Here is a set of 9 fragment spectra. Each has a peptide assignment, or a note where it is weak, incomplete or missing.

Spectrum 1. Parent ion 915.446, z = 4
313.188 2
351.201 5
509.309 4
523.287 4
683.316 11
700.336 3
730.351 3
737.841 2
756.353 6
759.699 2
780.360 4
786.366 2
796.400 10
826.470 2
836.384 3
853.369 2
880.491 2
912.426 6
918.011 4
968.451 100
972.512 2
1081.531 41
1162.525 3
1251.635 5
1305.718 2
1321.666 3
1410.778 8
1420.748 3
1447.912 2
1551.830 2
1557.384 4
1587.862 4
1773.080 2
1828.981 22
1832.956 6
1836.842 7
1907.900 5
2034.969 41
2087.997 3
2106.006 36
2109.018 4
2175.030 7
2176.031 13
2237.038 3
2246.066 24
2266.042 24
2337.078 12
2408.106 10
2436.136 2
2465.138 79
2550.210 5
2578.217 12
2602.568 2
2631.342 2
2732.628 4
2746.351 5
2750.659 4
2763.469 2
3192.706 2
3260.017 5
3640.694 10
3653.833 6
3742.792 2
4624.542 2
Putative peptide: ILSFIDHIAGDEDHTDGVVAC(cam)AAGLIGDLC(cam)TAFGK (very likely, 90%)
Mods: carbamidomethylation on C21 and carbamidomethylation on C30
Chemical formula: C159H248N42O53S2
Intensity explained: 65%
Taxon: Mus musculus
Annotation: 313.188 int AAGL, 351.201 y3+, 523.287 y5+, 683.316 y6+, 796.400 y7+, 968.451 y9+, 1081.531 y10+, 1251.635 y12+, 1836.842 b17+, 2034.969 b19+, 2087.997 b20-H2O+, 2106.006 b20+, 2266.042 b21+, 2337.078 b22+, 2408.106 b23+, 2465.138 b24+, 2550.210 a25+, 2578.217 b25+

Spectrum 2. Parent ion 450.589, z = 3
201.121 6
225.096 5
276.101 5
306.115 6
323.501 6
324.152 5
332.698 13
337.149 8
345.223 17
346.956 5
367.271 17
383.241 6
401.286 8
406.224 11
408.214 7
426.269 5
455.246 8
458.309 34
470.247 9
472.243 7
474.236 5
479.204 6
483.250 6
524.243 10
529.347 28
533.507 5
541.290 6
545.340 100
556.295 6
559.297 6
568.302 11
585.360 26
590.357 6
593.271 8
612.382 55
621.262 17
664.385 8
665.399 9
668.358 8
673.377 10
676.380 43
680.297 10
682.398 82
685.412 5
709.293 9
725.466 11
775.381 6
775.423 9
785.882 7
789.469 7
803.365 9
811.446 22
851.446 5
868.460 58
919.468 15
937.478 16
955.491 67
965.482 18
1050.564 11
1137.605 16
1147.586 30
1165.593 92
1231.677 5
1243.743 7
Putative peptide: VISLS(-h2o)GEHSIIGR (toss-up, 45%); VIS(-h2o)LSGEHSIIGR (toss-up, 40%)
Localization is not certain.
Taxon: Mus musculus
Annotation under the best match: 332.698 y6-H2O++, 345.223 y3+, 406.224 y7++, 458.309 y4+, 545.340 y5+, 664.385 y6-H2O+, 668.358 b7+, 682.398 y6+, 811.446 y7+, 851.446 y8-NH3+, 868.460 y8+, 919.468 y9-H2O+, 937.478 y9+, 1050.564 y10+, 1137.605 y11+

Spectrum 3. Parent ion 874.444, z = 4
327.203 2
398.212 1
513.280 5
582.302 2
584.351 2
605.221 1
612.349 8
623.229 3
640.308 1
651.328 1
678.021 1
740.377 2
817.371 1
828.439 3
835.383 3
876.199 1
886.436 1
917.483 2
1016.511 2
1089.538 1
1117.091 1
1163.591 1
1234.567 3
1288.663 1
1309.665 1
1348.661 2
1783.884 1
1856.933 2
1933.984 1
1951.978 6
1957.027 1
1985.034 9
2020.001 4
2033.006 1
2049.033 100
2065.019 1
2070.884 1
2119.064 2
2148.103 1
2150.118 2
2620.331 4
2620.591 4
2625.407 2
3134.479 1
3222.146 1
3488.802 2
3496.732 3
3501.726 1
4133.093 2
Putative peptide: VVQWVSFADSDIVPPASTWVFPTLGIM(ox)HHNK (very likely, 90%)
Mods: oxidation on M27
Chemical formula: C163H240N40O44S
Intensity explained: 75%
Taxon: Mus musculus
Annotation: 327.203 b3+, 398.212 y3+, 513.280 b4+, 582.302 y10++, 584.351 a5+, 612.349 b5+, 640.308 int PPASTW, 651.328 y17+++, 828.439 b7-H2O+, 835.383 y7-NH3+, 917.483 b8+, 1016.511 y18-NH3++, 1163.591 y10+, 1234.567 b11+, 1783.884 y15+, 1933.984 y17-H2O+, 1951.978 y17+, 1985.034 y18-CH4SO+, 2049.033 y18+, 2148.103 y19+

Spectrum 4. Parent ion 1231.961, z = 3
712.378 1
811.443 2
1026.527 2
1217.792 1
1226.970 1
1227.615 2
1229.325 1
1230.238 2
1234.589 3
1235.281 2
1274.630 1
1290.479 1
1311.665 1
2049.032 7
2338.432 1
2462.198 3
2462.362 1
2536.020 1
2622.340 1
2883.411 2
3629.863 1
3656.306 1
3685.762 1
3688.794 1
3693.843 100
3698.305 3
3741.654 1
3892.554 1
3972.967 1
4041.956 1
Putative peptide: AQVVQWVSFADSDIVPPASTWVFPTLGIM(ox)HHNK (toss-up, 55%)
Annotation: 712.378 b6+, 811.443 b7+, 2049.032 y18+, 2883.411 y26+, 3693.843 prec+

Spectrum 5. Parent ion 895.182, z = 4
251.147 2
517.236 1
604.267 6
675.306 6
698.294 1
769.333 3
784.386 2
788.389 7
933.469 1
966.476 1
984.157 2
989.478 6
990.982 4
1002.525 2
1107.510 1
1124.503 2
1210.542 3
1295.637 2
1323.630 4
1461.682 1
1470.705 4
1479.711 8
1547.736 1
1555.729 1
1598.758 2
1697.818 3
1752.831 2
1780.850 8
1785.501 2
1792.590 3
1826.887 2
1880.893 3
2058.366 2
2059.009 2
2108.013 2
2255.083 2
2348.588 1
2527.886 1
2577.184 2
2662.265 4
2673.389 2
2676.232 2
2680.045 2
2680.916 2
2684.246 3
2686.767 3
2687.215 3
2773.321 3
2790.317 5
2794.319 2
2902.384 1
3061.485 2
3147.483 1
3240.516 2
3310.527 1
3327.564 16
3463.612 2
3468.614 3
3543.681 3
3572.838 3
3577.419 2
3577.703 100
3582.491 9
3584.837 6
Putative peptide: LHSFESHKDEIFQVQWSPHNETILASSGT(-h2o)DR (long shot, 30%); LHSFESHKDEIFQVQWSPHNETILASS(-h2o)GTDR (long shot, 25%); LHSFESHKDEIFQVQWSPHNETILASSGTD(-h2o)R (long shot, 25%)
Localization is not certain.
Taxon: Mus musculus
Annotation under the best match: 251.147 b2+, 517.236 y5+, 604.267 y6+, 675.306 y7+, 788.389 y8+, 966.476 b8+, 1002.525 y10+, 1210.542 b10+, 1295.637 a11+, 1323.630 b11+, 1470.705 b12+, 1479.711 y14+, 1598.758 b13+, 1697.818 b14+, 1752.831 y16+, 1880.893 y17+, 2108.013 y19+, 2255.083 y20+, 2773.321 b23-NH3+, 2790.317 b23+, 3061.485 b26+, 3240.516 y28+, 3310.527 y29-NH3+, 3327.564 y29+, 3577.703 prec+

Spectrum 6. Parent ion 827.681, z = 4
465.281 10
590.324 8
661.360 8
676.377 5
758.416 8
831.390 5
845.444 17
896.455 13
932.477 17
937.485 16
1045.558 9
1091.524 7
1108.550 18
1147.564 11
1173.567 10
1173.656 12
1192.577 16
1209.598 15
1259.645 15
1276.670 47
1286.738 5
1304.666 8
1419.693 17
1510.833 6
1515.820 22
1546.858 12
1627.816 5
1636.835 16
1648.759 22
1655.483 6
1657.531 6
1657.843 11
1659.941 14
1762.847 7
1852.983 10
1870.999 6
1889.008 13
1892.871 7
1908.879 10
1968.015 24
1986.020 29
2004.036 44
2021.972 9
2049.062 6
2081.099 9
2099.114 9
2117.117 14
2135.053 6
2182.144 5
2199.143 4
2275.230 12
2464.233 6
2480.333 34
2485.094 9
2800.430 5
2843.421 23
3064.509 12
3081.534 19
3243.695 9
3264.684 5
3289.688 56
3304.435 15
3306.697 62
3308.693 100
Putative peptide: IITHPNFNGNTLD(-h2o)NDIM(ox)LIKLSSPATLNSR (likely, 65%); IITHPNFNGNTLDND(-h2o)IM(ox)LIKLSSPATLNSR (long shot, 20%)
Localization is not certain.
Annotation under the best match: 465.281 b4+, 590.324 y5+, 661.360 y6+, 676.377 b6+, 758.416 y7+, 845.444 y8+, 932.477 y9+, 937.485 b8+, 1045.558 y10+, 1091.524 b10-NH3+, 1108.550 b10+, 1173.656 y11+, 1192.577 b11-NH3+, 1209.598 b11+, 1286.738 y12+, 1304.666 b12-H2O+, 1419.693 b13+, 1546.858 y14+, 1648.759 b15+, 1659.941 y15+, 1870.999 y17-H2O+, 1889.008 y17+, 1908.879 b17+, 1968.015 y18-H2O+, 1986.020 y18+, 2021.972 b18+, 2081.099 y19-H2O+, 2099.114 y19+, 2135.053 b19+, 2182.144 y20-H2O+, 2199.143 b20-CH4SO+, 2843.421 y26+, 3064.509 y28-NH3+, 3081.534 y28+

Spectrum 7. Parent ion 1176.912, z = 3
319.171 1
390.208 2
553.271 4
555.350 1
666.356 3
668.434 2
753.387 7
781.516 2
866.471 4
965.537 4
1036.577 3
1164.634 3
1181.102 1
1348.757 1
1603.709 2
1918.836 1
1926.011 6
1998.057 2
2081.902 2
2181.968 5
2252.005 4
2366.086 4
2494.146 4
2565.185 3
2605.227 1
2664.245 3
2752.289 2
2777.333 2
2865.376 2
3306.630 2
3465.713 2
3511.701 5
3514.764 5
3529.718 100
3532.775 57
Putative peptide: EKMTQIM(diox)FEAFNTPAM(ox)YVAIQAVLSLYASGR (long shot, 20%); EKM(diox)TQIMFEAFNTPAM(ox)YVAIQAVLSLYASGR (long shot, 15%)
Localization is not certain.
Annotation under the best match: 319.171 y3+, 390.208 y4+, 553.271 y5+, 666.356 y6+, 753.387 y7+, 866.471 y8+, 965.537 y9+, 1036.577 y10+, 1164.634 y11+, 1348.757 y13+, 1603.709 b13+, 1918.836 b16+, 1926.011 y18+, 2081.902 b17+, 2252.005 b19+

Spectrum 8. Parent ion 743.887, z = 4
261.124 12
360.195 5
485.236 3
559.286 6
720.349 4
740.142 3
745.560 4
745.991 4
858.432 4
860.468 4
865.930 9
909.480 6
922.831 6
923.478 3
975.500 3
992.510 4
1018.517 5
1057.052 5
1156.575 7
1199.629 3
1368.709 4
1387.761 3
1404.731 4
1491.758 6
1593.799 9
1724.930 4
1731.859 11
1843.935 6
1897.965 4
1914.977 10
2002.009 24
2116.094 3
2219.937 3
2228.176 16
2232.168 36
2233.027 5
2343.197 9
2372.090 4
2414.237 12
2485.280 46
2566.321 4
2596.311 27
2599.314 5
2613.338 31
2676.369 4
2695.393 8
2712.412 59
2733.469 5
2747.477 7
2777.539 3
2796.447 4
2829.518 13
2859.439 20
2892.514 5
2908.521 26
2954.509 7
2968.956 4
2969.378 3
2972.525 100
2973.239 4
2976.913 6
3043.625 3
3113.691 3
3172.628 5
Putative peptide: LM(ox)VQAADLLSAIHTSLHHGIQAQN(deam)GTTK (likely, 80%)
Annotation: 261.124 b2+, 360.195 b3+, 559.286 b5+, 720.349 y7+, 858.432 b8+, 865.930 y16++, 909.480 b17++, 992.510 y19-H2O++, 1018.517 y10+, 1593.799 y15+, 1843.935 y17+, 1897.965 y18-NH3+, 1914.977 y18+, 2002.009 y19+, 2228.176 y21+, 2343.197 y22+, 2414.237 y23+, 2485.280 y24+, 2596.311 y25-NH3+, 2613.338 y25+, 2695.393 y26-NH3+, 2712.412 y26+, 2859.439 y27+, 2972.525 prec+

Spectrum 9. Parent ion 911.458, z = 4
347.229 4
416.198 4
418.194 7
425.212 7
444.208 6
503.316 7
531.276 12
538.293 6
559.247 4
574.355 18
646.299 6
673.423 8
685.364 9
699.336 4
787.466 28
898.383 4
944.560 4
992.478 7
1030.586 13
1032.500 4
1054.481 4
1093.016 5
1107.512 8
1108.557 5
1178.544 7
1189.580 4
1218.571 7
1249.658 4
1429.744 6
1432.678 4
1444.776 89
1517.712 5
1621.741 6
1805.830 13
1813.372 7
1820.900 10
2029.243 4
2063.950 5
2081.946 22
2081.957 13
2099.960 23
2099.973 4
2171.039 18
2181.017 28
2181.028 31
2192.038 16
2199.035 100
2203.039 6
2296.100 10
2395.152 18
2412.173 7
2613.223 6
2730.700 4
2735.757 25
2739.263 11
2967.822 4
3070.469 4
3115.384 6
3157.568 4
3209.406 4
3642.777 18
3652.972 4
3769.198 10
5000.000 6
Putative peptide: LGVHALSC(cam)HGWVLGEHGDSSVPVW(diox)SGVNVAGVSLK (toss-up, 40%)
Annotation: 347.229 y3+, 503.316 y5+, 559.247 int PVW(diox)SG, 574.355 y6+, 673.423 y7+, 787.466 y8+, 1030.586 y11+, 1032.500 b10+, 1218.571 b11+, 1444.776 y14+, 1517.712 y29-H2O++, 2081.957 b20-H2O+, 2099.973 b20+, 2171.039 a21+, 2181.028 b21-H2O+, 2199.035 b21+, 2296.100 b22+, 2395.152 b23+, 2613.223 b24+, 2739.263 b26-H2O+

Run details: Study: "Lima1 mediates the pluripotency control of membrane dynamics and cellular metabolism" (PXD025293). Source organism: Mus musculus. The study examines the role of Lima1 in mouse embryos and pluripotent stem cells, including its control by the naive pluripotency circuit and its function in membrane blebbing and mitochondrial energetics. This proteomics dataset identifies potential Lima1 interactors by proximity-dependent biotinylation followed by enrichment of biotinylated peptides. The enzyme used for digestion was trypsin. Acquisition was done on timsTOF Pro. Fragments with a clear isotope pattern were recalculated as singly charged ions.